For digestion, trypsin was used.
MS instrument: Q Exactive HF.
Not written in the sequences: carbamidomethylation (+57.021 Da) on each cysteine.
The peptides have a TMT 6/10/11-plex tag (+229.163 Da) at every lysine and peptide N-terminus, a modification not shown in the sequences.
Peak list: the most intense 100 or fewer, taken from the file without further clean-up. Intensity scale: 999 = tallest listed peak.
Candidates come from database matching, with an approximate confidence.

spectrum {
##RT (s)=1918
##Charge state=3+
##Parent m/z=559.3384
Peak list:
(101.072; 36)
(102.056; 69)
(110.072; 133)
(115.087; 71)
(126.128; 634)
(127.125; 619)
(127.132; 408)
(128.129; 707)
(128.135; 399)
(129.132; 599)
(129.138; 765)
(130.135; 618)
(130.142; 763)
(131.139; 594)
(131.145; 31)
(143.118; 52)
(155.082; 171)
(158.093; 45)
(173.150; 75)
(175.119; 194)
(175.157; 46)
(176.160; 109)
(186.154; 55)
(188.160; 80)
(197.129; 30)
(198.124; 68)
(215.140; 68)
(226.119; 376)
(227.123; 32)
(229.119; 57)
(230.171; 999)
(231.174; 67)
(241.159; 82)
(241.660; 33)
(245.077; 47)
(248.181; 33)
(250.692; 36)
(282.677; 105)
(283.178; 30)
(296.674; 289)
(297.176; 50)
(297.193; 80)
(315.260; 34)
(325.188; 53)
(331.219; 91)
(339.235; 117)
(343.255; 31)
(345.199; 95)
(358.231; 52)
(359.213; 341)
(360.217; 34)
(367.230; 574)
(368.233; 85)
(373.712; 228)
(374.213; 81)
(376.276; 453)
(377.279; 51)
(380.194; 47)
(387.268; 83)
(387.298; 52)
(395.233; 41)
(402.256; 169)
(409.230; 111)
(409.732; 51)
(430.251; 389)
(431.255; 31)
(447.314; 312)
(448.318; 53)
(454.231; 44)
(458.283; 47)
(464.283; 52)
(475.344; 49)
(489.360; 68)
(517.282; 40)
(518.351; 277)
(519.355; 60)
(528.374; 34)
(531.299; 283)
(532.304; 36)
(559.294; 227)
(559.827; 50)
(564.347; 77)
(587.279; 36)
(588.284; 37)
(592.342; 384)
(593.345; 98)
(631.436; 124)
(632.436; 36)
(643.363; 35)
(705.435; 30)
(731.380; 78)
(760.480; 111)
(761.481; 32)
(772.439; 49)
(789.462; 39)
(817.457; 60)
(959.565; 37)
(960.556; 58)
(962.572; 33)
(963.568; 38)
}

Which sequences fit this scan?
HPQPGAVELAAK - 99%

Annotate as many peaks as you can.
- 376.28: y1 +K
- 447.31: y2 +A
- 518.35: y3 +A
- 631.44: y4 +L
- 760.48: y5 +E
- 367.23: b1 +H
- 464.28: b2 +P
- 592.34: b3 +Q
- 296.67: b3^2+
- 345.20: b4^2+ +P
- 373.71: b5^2+ +G
- 817.46: b6 +A
- 409.23: b6^2+
- 339.24: a1
- 564.35: a3
- 789.46: a6
- 226.12: internal-PGA
- 325.19: internal-PGAV
- 380.19: internal-PQPG
- 454.23: internal-PGAVE
- 101.07: immonium Q
- 102.06: immonium E
- 110.07: immonium H
- 230.17: whole tag
- 126.13: reporter
- 127.13: reporter
- 127.13: reporter
- 128.13: reporter
- 128.14: reporter
- 129.13: reporter
- 129.14: reporter
- 130.14: reporter
- 130.14: reporter
- 131.14: reporter
- 131.15: reporter
- 227.12: internal-PGA isotope
- 231.17: whole tag isotope
- 297.18: b3^2+ isotope
- 368.23: b1 isotope
- 374.21: b5^2+ isotope
- 377.28: y1 isotope
- 409.73: b6^2+ isotope
- 448.32: y2 isotope
- 519.36: y3 isotope
- 593.35: b3 isotope
- 632.44: y4 isotope
- 761.48: y5 isotope

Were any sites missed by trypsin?
No, none.

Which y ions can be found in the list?
y1, y2, y3, y4 and y5.

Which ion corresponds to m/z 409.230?
It is b6^2+ at m/z 409.230: the first 6 residues (HPQPGA), charge 2+.